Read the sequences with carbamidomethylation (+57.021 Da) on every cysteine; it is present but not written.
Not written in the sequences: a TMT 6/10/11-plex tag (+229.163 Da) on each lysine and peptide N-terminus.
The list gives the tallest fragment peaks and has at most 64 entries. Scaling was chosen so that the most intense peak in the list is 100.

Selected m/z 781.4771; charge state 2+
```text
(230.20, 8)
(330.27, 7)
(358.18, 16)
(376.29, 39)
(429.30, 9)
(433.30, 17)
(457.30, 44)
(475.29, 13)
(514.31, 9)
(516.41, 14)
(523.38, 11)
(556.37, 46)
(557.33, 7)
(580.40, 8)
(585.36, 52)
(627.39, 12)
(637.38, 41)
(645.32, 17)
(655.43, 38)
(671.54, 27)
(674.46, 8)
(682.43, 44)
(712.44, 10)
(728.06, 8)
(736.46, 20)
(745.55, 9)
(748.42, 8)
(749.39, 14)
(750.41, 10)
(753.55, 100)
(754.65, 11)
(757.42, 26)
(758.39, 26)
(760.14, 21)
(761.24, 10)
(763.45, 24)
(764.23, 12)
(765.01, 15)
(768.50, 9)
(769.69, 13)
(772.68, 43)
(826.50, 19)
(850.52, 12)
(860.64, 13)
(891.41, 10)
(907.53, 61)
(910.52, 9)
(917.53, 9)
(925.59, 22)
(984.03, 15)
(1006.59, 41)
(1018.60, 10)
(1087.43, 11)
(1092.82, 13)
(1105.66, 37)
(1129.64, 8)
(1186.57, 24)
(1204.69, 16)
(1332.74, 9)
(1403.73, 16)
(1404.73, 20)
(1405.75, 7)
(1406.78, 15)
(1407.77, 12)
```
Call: GAVVVGNVGFGK
Conf.: 99%
Other contenders: none found
Calculated mass: 1560.9394 Da
Mass error: +0.2 ppm
Bonds covered: 10 of 11
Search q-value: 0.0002
From protein: Protein TANC1 (TANC1, Q9C0D5)
Position in protein: 409-420
Species: Homo sapiens
Stretches of unproven order: G1-A2
Fragment annotation: 376.29 -> y1, 433.30 -> y2, 580.40 -> y3, 637.38 -> y4, 736.46 -> y5, 850.52 -> y6, 907.53 -> y7, 1006.59 -> y8, 1105.66 -> y9, 1204.69 -> y10, 358.18 -> b2, 457.30 -> b3, 556.37 -> b4, 655.43 -> b5, 712.44 -> b6, 826.50 -> b7, 925.59 -> b8, 1129.64 -> b10, 1186.57 -> b11, 330.27 -> a2, 429.30 -> a3, 627.39 -> a5, 772.68 -> precursor-H2O++, 557.33 -> b4 13C

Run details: The sample is from Homo sapiens. Recorded for this sample: run type: fraction series; strain: Jurkat; material: cells; health: T-cell acute lymphoblastic leukemia cell line; time: 4 hours; tmt channels: vehicle (DMSO) x3, ALV1 1 µM, ALV2 1 µM; fraction: 5. Proteolytic enzyme: trypsin. Instrument: Orbitrap Fusion Lumos, CID. Fragment masses are of low resolution, good to about 0.5 m/z.